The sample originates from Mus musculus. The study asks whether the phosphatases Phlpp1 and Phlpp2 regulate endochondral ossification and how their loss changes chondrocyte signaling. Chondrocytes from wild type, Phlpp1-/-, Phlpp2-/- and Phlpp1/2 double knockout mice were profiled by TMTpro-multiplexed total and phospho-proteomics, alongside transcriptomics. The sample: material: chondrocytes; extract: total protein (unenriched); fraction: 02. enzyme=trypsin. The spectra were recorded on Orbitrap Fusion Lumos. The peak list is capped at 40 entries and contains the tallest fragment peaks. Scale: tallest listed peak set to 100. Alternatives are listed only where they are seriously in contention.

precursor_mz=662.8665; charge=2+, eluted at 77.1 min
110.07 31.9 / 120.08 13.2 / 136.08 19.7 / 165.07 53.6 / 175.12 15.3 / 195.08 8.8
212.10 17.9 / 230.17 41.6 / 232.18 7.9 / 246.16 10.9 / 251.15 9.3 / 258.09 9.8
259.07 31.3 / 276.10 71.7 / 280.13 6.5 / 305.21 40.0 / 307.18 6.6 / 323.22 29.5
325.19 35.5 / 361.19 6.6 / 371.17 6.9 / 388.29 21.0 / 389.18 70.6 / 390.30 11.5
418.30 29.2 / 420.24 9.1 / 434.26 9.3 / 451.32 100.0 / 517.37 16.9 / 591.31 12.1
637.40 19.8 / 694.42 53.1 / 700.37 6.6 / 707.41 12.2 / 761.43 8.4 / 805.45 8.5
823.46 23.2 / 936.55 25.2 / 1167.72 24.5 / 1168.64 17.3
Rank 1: M[+15.9949]QILEGWK[+304.2071] [99%]
Precursor mass error: +0.2 ppm | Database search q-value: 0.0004 | Protein's organism: Mus musculus | Stretches of unproven order: M1-Q2
Peaks accounted for:
110.07 31.9 [unassigned] / 120.08 13.2 [unassigned] / 136.08 19.7 [unassigned] / 165.07 53.6 [unassigned] / 175.12 15.3 [unassigned] / 195.08 8.8 [unassigned]
212.10 17.9 [b2-64] / 230.17 41.6 [unassigned] / 232.18 7.9 [unassigned] / 246.16 10.9 [unassigned] / 251.15 9.3 [unassigned] / 258.09 9.8 [b2-18]
259.07 31.3 [b2-17] / 276.10 71.7 [b2] / 280.13 6.5 [unassigned] / 305.21 40.0 [cleaved tag] / 307.18 6.6 [unassigned] / 323.22 29.5 [unassigned]
325.19 35.5 [b3-64] / 361.19 6.6 [a3] / 371.17 6.9 [b3-18] / 388.29 21.0 [unassigned] / 389.18 70.6 [b3] / 390.30 11.5 [unassigned]
418.30 29.2 [unassigned] / 420.24 9.1 [unassigned] / 434.26 9.3 [unassigned] / 451.32 100.0 [y1] / 517.37 16.9 [unassigned] / 591.31 12.1 [unassigned]
637.40 19.8 [y2] / 694.42 53.1 [y3] / 700.37 6.6 [unassigned] / 707.41 12.2 [unassigned] / 761.43 8.4 [unassigned] / 805.45 8.5 [y4-18]
823.46 23.2 [y4] / 936.55 25.2 [y5] / 1167.72 24.5 [unassigned] / 1168.64 17.3 [unassigned]